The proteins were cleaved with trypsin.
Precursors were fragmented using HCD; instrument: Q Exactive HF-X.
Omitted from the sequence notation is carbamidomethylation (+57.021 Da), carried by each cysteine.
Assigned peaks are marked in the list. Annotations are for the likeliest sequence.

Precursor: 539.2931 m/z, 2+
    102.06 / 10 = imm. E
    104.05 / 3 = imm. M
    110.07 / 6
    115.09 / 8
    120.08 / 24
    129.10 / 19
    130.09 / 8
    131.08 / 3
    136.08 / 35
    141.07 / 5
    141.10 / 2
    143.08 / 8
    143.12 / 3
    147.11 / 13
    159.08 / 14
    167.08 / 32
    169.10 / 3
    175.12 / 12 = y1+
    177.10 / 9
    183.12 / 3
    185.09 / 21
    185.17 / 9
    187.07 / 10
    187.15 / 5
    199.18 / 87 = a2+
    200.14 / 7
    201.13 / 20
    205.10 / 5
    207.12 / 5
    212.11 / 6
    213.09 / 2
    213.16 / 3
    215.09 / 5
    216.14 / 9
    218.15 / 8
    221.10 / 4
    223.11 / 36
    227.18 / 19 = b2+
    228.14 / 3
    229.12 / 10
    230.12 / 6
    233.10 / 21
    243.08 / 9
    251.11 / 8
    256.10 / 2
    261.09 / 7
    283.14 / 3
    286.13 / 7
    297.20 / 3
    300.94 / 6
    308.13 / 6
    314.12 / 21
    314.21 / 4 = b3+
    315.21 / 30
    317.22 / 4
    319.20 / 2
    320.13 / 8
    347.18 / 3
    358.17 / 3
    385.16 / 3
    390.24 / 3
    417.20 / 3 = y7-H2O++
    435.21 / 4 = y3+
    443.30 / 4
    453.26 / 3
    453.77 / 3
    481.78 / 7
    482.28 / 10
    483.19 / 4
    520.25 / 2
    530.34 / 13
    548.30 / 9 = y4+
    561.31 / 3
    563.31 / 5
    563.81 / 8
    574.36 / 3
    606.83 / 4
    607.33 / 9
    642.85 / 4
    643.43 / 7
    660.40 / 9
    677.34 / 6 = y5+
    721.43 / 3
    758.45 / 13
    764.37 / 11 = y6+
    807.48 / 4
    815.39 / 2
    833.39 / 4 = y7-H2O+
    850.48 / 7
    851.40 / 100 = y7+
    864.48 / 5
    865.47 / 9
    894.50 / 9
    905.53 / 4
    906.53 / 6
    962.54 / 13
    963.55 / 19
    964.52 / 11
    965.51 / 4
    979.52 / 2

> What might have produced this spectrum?
- LISSELMER 0.90
Likely interfering peptide: EMAASYGFDISKPAK, charge 3, m/z 538.94; its peaks: y1+ at 147.11 | y2+ at 218.15 | b2+ at 261.09 | y3+ at 315.21 | y4+ at 443.30 | y5+ at 530.34 | y7+ at 758.45 | y8+ at 905.53 | y9+ at 962.54